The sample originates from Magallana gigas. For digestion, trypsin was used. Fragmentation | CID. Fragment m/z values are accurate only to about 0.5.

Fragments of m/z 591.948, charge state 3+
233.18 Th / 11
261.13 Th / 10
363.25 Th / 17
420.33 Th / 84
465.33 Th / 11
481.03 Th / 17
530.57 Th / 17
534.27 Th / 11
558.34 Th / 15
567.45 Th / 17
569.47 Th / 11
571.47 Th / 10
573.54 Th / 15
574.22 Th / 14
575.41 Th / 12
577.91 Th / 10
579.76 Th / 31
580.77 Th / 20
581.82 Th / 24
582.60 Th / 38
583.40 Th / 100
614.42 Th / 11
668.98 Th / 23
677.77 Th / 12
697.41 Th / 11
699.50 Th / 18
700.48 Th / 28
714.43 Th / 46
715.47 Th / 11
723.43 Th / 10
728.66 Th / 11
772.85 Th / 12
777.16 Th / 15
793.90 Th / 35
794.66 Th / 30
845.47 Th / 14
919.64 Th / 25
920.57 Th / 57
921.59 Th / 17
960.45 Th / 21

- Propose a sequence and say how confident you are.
  TKVGEVTVDMMYGGMR
Confidence in the match: 0.99
Next best: none

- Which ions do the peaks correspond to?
  y3 363.25
y4 420.33
b9(2+) 465.33
y8(2+) 481.03
y9(2+) 530.57
y5 583.40
b6 614.42
b12-18(2+) 668.98
y6 714.43
y13(2+) 723.43
y14(2+) 772.85
y7 845.47
y8 960.45

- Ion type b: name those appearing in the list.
  b6 and b9.

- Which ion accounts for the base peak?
  m/z 583.40 is due to y5, that is, the last 5 residues (YGGMR), charge 1+.

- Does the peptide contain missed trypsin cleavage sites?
  Missed cleavage count: 1; located after K2.

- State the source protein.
  Citrate synthase (A0A8W8MWR9), residues 60 to 75; it is shared, with other genes numbering 5.